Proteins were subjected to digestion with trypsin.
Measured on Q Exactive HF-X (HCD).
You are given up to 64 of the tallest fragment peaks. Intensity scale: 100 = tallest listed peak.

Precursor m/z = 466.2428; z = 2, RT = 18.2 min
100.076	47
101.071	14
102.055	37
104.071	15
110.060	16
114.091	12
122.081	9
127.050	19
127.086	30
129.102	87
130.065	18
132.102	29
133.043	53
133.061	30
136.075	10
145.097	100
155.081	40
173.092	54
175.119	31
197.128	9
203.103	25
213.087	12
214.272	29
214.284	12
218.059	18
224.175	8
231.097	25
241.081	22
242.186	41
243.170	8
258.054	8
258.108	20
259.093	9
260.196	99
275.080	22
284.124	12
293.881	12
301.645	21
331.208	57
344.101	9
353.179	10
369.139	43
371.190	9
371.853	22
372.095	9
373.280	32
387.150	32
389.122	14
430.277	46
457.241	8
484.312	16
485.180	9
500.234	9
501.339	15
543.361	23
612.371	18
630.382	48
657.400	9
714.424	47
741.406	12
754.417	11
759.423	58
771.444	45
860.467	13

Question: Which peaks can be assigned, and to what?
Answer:
- y_1+, 175.119
- y_3+, 331.208
- y_4+, 430.277
- y_5+, 543.361
- y_6+, 657.400
- y_7+, 714.424
- y_8+, 771.444
- b_2+, 218.059
- b_3+, 275.080
- b_4+, 389.122
- y_8-NH3+, 754.417
- b_4-NH3+, 372.095
- b_5-NH3+, 485.180
- a_1+, 133.043
- parent-H2O++, 457.241

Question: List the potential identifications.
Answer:
* C[+57.0215]GGNLVGVR | 0.99

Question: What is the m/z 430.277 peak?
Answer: The peak at m/z 430.277 comes from y_4+, that is, the last 4 residues (VGVR), charge 1+.

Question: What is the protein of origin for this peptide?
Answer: Aggrecan core protein (LOC108712312, A0A8J1MRS7), residues 318 to 326; the same sequence is also encoded elsewhere (other genes: 3).

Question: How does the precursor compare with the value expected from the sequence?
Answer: The m/z calculates to 466.2425, so the error is +0.5 ppm.